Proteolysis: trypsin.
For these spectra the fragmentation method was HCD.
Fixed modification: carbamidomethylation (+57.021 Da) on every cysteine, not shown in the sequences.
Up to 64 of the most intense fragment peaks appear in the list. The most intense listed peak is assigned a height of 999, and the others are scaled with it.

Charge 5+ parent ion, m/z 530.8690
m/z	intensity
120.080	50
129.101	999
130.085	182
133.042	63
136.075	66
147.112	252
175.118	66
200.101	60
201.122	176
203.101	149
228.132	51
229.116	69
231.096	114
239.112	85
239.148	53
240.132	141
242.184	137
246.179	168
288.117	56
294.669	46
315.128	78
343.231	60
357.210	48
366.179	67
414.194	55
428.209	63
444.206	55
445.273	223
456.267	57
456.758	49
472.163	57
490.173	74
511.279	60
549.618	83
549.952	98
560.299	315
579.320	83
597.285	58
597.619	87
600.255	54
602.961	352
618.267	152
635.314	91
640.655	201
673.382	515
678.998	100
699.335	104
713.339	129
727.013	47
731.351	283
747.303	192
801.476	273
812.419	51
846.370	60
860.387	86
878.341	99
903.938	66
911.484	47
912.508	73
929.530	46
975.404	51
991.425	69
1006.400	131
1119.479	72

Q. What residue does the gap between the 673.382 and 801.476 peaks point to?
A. A residue mass of 128.095, that of lysine (K), matches the observed gap of 128.094.

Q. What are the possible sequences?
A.
1) LKTEGSDLCDRVSEMQKLDAQVK	99%

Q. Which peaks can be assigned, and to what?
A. 129.101 (y1-H2O) | 130.085 (y1-NH3) | 133.042 (immonium C(cam)) | 147.112 (y1) | 200.101 (int. AQ) | 201.122 (int. DL-CO) | 203.101 (int. TE-CO) | 228.132 (int. QV) | 229.116 (int. DL) | 231.096 (int. TE) | 242.184 (b2) | 246.179 (y2) | 288.117 (int. TEG) | 315.128 (int. DAQ) | 343.231 (b3) | 357.210 (y3-NH3) | 366.179 (b7^2) | 414.194 (int. DAQV) | 428.209 (int. LDAQ) | 445.273 (y4) | 456.267 (y8-H2O^2) | 456.758 (y8-NH3^2) | 511.279 (y13^3) | 549.618 (y14^3) | 549.952 (y14^3+i) | 560.299 (y5) | 602.961 (y15^3) | 640.655 (y16^3) | 673.382 (y6) | 678.998 (y17^3) | 713.339 (b7-H2O) | 727.013 (y19^3) | 731.351 (b7) | 801.476 (y7) | 903.938 (y15^2) | 912.508 (y8-NH3) | 929.530 (y8) | 1119.479 (b10)

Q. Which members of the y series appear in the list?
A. y1, y2, y4, y5, y6, y7, y8, y13, y14, y15, y16, y17 and y19.

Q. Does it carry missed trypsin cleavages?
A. After K2, R11 and K17; 3 in total.

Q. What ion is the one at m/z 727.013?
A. The peak at m/z 727.013 is assigned to y19^3, which represents the last 19 residues (GSDLCDRVSEMQKLDAQVK), charge 3+.

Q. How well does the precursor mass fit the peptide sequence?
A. Compared with the calculated m/z (530.8693), the error amounts to -0.6 ppm.